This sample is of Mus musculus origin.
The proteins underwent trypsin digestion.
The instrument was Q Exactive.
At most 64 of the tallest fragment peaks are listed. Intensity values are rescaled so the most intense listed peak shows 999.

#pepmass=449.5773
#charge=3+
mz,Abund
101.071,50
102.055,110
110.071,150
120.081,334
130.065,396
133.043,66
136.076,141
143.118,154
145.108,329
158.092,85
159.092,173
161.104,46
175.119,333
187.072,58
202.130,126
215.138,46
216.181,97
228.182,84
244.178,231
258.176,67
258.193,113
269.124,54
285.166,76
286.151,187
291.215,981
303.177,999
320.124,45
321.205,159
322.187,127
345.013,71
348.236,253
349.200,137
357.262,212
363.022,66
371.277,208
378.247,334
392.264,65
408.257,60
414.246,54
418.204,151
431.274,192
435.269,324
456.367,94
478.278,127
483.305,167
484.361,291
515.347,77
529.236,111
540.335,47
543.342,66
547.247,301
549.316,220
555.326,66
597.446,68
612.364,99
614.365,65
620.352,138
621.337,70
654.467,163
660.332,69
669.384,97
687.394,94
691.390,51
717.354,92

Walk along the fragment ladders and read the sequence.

The precursor ion at m/z 449.5773 carries charge 3+, so its neutral mass is 1345.710 Da.

From the C-terminus, the y series, with water plus one proton (19.018) as its origin:
y1 175.119: +156.101 = R
y2 303.177: +128.058 = Q
y3 418.204: +115.027 = D
y4 547.247: +129.043 = E
y5 660.332: +113.085 = L/I
y6 717.354: +57.022 = G
The whole peptide (MH+) lies 629.36 above the last y ion, matching an unread stretch

b series, reading in from the N-terminus, initial value a proton (1.007):
b1 244.178: +243.171 = V with the terminal +144.10
b2 357.262: +113.084 = L/I
b3 543.342: +186.080 = W
b5 687.394: +144.052 = possibly G + S

From b 543.342, y 717.354 and the neutral mass: 87.03 = S

The peptide matched here is [iTRAQ4plex]-VLWSGLEDQR; its mass is calculated as 1345.711 Da. The masses do not tell L from I, so that choice is not read from the ladders.

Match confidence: confident
Fragment assignments:
| m/z | ion |
|---|---|
| 101.071 | Q immonium |
| 102.055 | E immonium |
| 145.108 | cleaved tag |
| 158.092 | y1-NH3 |
| 159.092 | W immonium |
| 175.119 | y1 |
| 216.181 | a1 |
| 244.178 | b1 |
| 285.166 | y2-H2O |
| 286.151 | y2-NH3 |
| 303.177 | y2 |
| 357.262 | b2 |
| 418.204 | y3 |
| 515.347 | a3 |
| 529.236 | y4-H2O |
| 543.342 | b3 |
| 547.247 | y4 |
| 612.364 | b4-H2O |
| 660.332 | y5 |
| 669.384 | b5-H2O |
| 687.394 | b5 |
| 717.354 | y6 |